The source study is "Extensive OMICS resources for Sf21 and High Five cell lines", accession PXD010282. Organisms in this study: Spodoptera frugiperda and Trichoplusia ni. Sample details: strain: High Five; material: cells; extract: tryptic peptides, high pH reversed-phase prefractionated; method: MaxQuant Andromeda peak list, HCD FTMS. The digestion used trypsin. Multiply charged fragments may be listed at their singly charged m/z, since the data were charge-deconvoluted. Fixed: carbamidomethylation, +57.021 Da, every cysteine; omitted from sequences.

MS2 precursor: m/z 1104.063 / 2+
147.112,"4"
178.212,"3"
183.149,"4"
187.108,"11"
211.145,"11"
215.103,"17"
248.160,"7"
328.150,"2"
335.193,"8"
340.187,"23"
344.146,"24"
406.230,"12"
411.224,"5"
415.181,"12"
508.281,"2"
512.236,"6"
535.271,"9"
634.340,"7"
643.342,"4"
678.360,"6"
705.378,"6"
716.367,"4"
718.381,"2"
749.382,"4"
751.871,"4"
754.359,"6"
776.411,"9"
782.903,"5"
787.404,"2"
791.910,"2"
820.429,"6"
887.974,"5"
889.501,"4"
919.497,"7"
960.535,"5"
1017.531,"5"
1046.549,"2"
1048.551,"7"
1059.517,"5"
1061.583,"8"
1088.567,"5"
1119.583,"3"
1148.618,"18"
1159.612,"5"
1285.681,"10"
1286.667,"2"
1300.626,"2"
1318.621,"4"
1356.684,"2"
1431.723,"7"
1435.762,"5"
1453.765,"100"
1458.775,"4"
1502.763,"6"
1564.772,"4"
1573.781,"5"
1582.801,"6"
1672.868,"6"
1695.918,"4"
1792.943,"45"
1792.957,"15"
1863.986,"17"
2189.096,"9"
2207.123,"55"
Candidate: DVEAPLEPAHSTAIAAVEASTK
Certainty: 99%
Modifications: none
Bonds covered: 20 of 21
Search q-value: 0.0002
Neutral mass: 2206.111 Da
Fragment ions:
147.112,"4" y1
178.212,"3" n/a
183.149,"4" int PL-CO
187.108,"11" a2
211.145,"11" int PL
215.103,"17" b2
248.160,"7" y2
328.150,"2" n/a
335.193,"8" y3
340.187,"23" int PLE
344.146,"24" b3
406.230,"12" y4
411.224,"5" int EAPL
415.181,"12" b4
508.281,"2" n/a
512.236,"6" b5
535.271,"9" y5
634.340,"7" y6
643.342,"4" y13++
678.360,"6" n/a
705.378,"6" y7
716.367,"4" b14++
718.381,"2" y15-H2O++
749.382,"4" n/a
751.871,"4" b15++
754.359,"6" b7
776.411,"9" y8
782.903,"5" y16-H2O++
787.404,"2" b16++
791.910,"2" y16++
820.429,"6" n/a
887.974,"5" y18-H2O++
889.501,"4" y9
919.497,"7" n/a
960.535,"5" y10
1017.531,"5" n/a
1046.549,"2" y21++
1048.551,"7" n/a
1059.517,"5" b10
1061.583,"8" y11
1088.567,"5" n/a
1119.583,"3" n/a
1148.618,"18" y12
1159.612,"5" n/a
1285.681,"10" y13
1286.667,"2" n/a
1300.626,"2" b13-H2O
1318.621,"4" b13
1356.684,"2" n/a
1431.723,"7" b14
1435.762,"5" y15-H2O
1453.765,"100" y15
1458.775,"4" n/a
1502.763,"6" b15
1564.772,"4" y16-H2O
1573.781,"5" b16
1582.801,"6" y16
1672.868,"6" b17
1695.918,"4" y17
1792.943,"45" y18
1792.957,"15" n/a
1863.986,"17" y19
2189.096,"9" n/a
2207.123,"55" parent